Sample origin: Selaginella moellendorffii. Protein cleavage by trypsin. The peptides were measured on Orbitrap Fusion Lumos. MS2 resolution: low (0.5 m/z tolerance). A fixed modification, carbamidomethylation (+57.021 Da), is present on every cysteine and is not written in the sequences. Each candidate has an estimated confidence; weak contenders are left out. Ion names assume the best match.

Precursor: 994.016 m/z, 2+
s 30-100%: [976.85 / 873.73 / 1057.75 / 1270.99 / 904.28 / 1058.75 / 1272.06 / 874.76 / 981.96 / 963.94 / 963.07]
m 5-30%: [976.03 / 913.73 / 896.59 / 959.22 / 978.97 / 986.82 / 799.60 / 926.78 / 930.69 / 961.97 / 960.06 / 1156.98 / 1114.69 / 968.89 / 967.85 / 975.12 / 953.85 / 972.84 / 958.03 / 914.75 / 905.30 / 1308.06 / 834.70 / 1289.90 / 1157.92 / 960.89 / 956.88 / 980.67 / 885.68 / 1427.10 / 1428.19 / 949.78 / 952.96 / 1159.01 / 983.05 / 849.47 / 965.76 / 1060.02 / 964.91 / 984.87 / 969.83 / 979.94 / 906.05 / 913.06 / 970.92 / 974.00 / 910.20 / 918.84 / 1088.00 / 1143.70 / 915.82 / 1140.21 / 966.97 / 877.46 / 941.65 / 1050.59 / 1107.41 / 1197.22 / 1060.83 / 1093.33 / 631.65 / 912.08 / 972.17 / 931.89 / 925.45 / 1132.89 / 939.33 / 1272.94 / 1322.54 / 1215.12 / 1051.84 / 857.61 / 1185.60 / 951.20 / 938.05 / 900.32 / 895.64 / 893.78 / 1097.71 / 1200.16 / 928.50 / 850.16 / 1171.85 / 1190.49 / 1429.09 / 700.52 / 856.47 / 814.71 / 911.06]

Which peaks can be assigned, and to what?
- y5, 631.65
- y8 +GNA, 873.73
- y9 +L, 986.82
- y10 +A, 1057.75
- y11 +V, 1156.98
- y12 +N, 1270.99
- y14 +GV, 1427.10
- b9, 930.69
- b11 +AL, 1114.69
- b12 +G, 1171.85
- b7-NH3, 700.52
- y8 13C, 874.76
- b9 13C, 931.89
- y10 13C, 1058.75
- y11 13C, 1157.92
- y12 13C, 1272.06
- y14 13C, 1428.19

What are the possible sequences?
AM[+15.9949]INDGVNVALGNALELEK (confidence 0.98)

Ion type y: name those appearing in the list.
y5, y8, y9, y10, y11, y12 and y14.

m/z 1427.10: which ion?
The ion at m/z 1427.10 is y14, corresponding to the last 14 residues (GVNVALGNALELEK), charge 1+.